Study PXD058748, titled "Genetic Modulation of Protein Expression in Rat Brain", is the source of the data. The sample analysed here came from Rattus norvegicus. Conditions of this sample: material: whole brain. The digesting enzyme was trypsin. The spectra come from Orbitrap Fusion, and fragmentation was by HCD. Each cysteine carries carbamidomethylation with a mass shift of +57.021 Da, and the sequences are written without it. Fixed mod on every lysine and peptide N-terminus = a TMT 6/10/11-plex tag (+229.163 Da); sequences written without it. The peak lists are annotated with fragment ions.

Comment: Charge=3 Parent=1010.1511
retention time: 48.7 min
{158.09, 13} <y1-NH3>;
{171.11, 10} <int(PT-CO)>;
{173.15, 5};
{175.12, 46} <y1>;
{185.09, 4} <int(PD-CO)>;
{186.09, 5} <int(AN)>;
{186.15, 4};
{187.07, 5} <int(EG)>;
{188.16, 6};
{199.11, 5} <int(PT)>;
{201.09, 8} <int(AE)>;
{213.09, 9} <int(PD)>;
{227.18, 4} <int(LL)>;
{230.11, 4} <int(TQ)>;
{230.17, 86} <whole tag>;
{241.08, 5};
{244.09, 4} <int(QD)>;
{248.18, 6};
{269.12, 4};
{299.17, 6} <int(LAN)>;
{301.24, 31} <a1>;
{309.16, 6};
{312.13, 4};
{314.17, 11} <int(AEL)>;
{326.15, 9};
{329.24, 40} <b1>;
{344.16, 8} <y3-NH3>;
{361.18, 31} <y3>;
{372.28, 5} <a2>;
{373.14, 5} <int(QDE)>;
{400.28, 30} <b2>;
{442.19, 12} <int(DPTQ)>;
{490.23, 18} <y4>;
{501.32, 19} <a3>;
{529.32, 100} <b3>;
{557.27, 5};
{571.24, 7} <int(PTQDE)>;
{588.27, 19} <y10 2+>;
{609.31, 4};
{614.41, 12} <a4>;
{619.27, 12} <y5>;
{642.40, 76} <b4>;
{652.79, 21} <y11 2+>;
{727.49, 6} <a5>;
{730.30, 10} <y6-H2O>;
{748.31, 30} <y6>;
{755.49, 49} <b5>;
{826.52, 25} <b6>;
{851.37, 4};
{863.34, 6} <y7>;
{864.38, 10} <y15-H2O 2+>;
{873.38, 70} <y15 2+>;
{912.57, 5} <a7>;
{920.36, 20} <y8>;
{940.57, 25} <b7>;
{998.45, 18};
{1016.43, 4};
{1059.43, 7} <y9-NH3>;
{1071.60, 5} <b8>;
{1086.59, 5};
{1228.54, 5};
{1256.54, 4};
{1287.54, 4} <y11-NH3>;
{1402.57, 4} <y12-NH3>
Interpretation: VAELLANMPDPTQDEVRGDEEEGER (very high, 99%)
Modifications: only the fixed ones; Monoisotopic mass: 3027.4294 Da; Explained intensity: 90%; Cleavages seen: 18 of 24; Neutral mass: 3027.431 Da; Order taken from the database: P9-D10, P11-D14, V16-R17, G23-E24